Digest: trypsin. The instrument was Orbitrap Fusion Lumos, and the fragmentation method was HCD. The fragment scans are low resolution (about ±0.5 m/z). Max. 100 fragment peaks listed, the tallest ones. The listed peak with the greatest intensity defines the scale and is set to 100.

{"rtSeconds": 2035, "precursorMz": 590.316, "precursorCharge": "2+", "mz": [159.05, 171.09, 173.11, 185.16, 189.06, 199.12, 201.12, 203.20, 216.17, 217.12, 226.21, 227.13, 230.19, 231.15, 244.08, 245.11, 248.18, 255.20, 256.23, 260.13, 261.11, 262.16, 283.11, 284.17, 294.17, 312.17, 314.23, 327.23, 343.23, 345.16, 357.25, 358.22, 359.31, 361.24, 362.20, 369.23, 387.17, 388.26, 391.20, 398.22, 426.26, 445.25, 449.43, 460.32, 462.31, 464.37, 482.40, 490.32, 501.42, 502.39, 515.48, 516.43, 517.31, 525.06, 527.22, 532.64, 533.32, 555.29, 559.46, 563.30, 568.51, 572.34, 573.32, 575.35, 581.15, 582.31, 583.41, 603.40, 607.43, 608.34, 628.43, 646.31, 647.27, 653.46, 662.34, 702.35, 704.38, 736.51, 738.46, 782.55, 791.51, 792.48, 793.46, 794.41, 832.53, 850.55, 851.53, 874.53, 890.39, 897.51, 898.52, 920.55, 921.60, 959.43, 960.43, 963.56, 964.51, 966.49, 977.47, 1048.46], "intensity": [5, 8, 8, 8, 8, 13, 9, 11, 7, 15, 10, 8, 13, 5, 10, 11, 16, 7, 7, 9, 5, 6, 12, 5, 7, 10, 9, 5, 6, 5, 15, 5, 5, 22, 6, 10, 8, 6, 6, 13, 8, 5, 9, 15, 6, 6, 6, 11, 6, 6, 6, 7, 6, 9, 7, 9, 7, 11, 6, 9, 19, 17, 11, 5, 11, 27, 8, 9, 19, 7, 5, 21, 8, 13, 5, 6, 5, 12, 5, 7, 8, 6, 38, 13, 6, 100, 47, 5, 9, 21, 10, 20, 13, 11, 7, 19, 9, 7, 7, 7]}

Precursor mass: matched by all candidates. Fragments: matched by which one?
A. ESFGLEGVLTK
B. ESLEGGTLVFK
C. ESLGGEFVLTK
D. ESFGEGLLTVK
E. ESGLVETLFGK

C fits best.

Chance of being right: 0.99
Marked peaks:
248.18  y(2) +TK
361.24  y(3) +L
460.32  y(4) +V
607.43  y(5) +F
736.51  y(6) +E
793.46  y(7) +G
850.55  y(8) +G
963.56  y(9) +L
217.12  b(2) +ES
387.17  b(4) +LG
230.19  y(2)-H2O
343.23  y(3)-H2O
832.53  y(8)-H2O
199.12  b(2)-H2O
312.17  b(3)-H2O
369.23  b(4)-H2O
426.26  b(5)-H2O
555.29  b(6)-H2O
702.35  b(7)-H2O
189.06  a(2)
362.20  y(3) iso1
608.34  y(5) iso1
794.41  y(7) iso1
851.53  y(8) iso1
964.51  y(9) iso1